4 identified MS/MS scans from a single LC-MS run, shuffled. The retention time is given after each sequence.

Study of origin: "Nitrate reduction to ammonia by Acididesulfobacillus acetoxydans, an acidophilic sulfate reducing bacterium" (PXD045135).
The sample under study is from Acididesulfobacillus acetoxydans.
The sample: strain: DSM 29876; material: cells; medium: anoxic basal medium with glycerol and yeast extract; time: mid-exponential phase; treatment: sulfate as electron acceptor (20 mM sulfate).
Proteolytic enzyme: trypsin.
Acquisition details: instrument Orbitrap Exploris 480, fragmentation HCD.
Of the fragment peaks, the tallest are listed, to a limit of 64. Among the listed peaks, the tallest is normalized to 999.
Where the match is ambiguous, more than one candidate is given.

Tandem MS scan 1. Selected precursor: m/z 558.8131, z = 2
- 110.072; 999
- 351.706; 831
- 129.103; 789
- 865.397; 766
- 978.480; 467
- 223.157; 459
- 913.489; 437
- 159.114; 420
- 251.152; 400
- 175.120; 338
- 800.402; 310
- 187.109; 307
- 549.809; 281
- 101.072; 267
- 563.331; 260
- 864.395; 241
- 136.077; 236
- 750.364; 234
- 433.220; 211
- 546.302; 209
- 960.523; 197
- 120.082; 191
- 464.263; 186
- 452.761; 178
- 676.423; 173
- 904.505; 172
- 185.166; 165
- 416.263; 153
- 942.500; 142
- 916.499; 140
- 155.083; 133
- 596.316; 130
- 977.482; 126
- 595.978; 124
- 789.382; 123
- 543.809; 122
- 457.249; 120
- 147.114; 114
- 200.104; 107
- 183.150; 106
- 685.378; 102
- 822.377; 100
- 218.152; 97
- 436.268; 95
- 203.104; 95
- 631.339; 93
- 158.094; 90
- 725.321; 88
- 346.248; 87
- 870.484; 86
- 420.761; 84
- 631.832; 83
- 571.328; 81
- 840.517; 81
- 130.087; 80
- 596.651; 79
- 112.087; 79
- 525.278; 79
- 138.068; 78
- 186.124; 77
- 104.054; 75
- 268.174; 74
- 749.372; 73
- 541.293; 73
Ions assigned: 175.120 y(1) | 433.220 y(5) | 546.302 y(6) | 351.706 y(7)²⁺ | 187.109 b(2) | 571.328 b(5) | 942.500 b(10) | 158.094 y(1)-NH3 | 685.378 y(7)-NH3 | 800.402 y(8)-NH3 | 913.489 y(9)-NH3 | 457.249 y(9)-NH3²⁺ | 159.114 a(2) | 549.809 precursor-H2O²⁺ | 112.087 imm R-NH3
Proposed peptide: SVLDRISGGGR
Match probability: 99%
Elution time: 15.8 minutes

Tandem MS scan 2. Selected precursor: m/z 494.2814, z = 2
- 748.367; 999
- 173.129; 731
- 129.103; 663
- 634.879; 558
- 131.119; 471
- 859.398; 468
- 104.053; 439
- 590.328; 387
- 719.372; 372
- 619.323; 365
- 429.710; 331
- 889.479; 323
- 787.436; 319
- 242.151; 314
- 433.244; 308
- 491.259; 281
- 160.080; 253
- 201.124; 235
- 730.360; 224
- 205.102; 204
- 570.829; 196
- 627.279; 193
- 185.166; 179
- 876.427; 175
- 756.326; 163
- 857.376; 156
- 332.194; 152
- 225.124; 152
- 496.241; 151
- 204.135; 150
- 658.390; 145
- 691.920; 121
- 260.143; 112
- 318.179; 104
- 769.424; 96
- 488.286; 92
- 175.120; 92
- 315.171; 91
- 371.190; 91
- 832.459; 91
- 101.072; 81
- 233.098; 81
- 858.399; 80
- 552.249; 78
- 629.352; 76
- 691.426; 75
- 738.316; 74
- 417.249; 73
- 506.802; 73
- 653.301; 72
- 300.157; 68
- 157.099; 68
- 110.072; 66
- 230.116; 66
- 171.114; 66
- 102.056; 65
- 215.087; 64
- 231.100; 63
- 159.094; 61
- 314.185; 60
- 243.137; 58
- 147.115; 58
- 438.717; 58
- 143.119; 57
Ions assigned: 147.115 y(1) | 204.135 y(2) | 318.179 y(3) | 417.249 y(4) | 488.286 y(5) | 658.390 y(7) | 787.436 y(8) | 201.124 b(2) | 129.103 y(1)-H2O | 769.424 y(8)-H2O | 173.129 a(2) | 102.056 imm E
Proposed peptide: TVEGLAVNGK
Match probability: 99%
Likely also present: VGLEVSQTR, 2+, precursor 494.78. Ions: 157.099 b(2) | 175.120 y(1) | 491.259 y(4) | 590.328 y(5) | 719.372 y(6) | 832.459 y(7) | 889.479 y(8)
Elution time: 12.1 minutes

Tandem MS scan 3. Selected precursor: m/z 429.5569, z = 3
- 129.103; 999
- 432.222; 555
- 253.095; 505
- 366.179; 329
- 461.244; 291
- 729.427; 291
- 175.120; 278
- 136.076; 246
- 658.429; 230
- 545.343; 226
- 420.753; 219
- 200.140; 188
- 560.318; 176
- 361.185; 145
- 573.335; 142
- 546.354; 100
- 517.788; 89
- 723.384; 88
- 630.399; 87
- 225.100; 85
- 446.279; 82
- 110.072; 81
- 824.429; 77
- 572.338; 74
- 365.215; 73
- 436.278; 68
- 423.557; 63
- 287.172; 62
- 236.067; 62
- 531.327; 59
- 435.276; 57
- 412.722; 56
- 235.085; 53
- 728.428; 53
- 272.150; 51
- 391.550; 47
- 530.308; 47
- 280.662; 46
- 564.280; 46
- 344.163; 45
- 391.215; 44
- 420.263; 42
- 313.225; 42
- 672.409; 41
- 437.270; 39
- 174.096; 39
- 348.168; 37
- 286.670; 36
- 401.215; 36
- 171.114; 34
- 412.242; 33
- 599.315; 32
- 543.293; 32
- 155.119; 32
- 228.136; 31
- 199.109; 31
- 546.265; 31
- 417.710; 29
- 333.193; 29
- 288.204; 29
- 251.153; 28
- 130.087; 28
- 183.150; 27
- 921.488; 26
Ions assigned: 175.120 y(1) | 361.185 y(3) | 432.222 y(4) | 560.318 y(5) | 280.662 y(5)²⁺ | 723.384 y(6) | 824.429 y(7) | 412.722 y(7)²⁺ | 921.488 y(8) | 461.244 y(8)²⁺ | 517.788 y(9)²⁺ | 391.215 y(10)³⁺ | 253.095 b(2) | 366.179 b(3) | 564.280 b(5) | 344.163 y(3)-NH3 | 543.293 y(5)-NH3 | 272.150 y(5)-NH3²⁺ | 235.085 b(2)-H2O | 348.168 b(3)-H2O | 546.265 b(5)-H2O | 225.100 a(2) | 423.557 precursor-H2O³⁺ | 171.114 int PT-CO | 199.109 int PT | 200.140 int KA | 251.153 int HI | 110.072 imm H | 136.076 imm Y | 391.550 y(10)³⁺ iso1
Proposed peptide: DHIPTYKAADR
Match probability: 99%
Elution time: 9.0 minutes

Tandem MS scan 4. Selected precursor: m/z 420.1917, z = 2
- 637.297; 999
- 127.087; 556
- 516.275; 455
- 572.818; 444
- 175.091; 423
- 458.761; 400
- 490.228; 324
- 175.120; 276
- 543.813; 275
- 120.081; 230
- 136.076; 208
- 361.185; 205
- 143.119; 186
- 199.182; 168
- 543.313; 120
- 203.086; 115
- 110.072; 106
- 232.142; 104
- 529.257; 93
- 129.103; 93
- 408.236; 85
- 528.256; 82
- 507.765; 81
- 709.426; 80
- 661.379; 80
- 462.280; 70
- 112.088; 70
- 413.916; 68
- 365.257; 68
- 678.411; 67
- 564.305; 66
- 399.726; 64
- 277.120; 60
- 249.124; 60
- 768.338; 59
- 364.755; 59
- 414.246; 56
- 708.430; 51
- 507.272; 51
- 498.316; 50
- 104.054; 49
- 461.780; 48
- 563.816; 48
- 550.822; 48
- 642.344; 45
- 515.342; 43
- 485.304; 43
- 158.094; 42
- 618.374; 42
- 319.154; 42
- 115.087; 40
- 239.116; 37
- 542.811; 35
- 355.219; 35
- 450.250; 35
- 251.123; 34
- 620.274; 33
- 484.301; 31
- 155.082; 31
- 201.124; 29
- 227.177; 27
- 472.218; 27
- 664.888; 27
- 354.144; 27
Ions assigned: 175.120 y(1) | 232.142 y(2) | 361.185 y(3) | 490.228 y(4) | 637.297 y(5) | 319.154 y(5)²⁺ | 768.338 y(6) | 203.086 b(2) | 158.094 y(1)-NH3 | 472.218 y(4)-H2O | 620.274 y(5)-NH3 | 175.091 a(2) | 104.054 imm M | 112.088 imm R-NH3 | 120.081 imm F
Proposed peptide: AMFEEGR
Match probability: 99%
Elution time: 12.3 minutes